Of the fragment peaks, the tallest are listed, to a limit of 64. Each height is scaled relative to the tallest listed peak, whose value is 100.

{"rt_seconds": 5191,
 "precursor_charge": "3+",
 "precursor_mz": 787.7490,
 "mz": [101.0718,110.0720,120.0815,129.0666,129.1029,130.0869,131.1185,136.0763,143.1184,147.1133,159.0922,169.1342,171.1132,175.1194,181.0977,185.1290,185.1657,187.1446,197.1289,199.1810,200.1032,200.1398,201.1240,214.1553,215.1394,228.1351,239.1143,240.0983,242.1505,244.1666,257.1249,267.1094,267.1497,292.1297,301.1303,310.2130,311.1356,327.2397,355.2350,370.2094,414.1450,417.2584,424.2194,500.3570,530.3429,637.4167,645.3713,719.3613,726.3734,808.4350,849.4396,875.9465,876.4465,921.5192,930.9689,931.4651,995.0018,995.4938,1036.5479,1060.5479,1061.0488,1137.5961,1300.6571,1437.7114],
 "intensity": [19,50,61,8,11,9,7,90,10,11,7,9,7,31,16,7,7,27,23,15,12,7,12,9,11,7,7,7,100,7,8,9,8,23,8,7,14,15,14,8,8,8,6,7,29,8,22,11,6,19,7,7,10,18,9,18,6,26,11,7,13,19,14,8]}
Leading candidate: AGLLQQALEHYTDLYDIK(+114.04)R
P(correct): 0.99
PTMs: a diglycine remnant of ubiquitin on K18
Theoretical neutral mass: 2360.2125 Da
Error: +5.4 ppm
Matched intensity: 66%
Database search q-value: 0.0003
Taxon: Homo sapiens
Order taken from the database: A1-G2, A7-E9
Identified fragments:
- y1, 175.1194
- y2, 417.2584
- y3, 530.3429
- y4, 645.3713
- y5, 808.4350
- y6, 921.5192
- y7, 1036.5479
- y8, 1137.5961
- y9, 1300.6571
- y10, 1437.7114
- y10(2+), 719.3613
- y13(2+), 875.9465
- y16(2+), 1060.5479
- b2, 129.0666
- b3, 242.1505
- b4, 355.2350
- y14-H2O(2+), 930.9689
- y14-NH3(2+), 931.4651
- y15-H2O(2+), 995.0018
- y15-NH3(2+), 995.4938
- a2, 101.0718
- a3, 214.1553
- a4, 327.2397
- internal-GL-CO, 143.1184
- internal-GL, 171.1132
- internal-AL, 185.1290
- internal-QA, 200.1032
- internal-EH-CO, 239.1143
- internal-QQ, 257.1249
- internal-EH, 267.1094
- internal-HY, 301.1303
- internal-LQQ, 370.2094
- imm H, 110.0720
- imm Y, 136.0763
- y13(2+) iso1, 876.4465
- y16(2+) iso1, 1061.0488

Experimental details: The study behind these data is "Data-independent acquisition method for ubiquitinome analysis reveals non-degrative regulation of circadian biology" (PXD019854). The sample derives from Homo sapiens. The study develops a data-independent acquisition workflow for antibody-enriched diGly (ubiquitin remnant) peptides and applies it to TNF signaling and the circadian ubiquitinome in human cell lines. Proteins were cut into peptides with trypsin. Instrument: Q Exactive; fragmentation: HCD.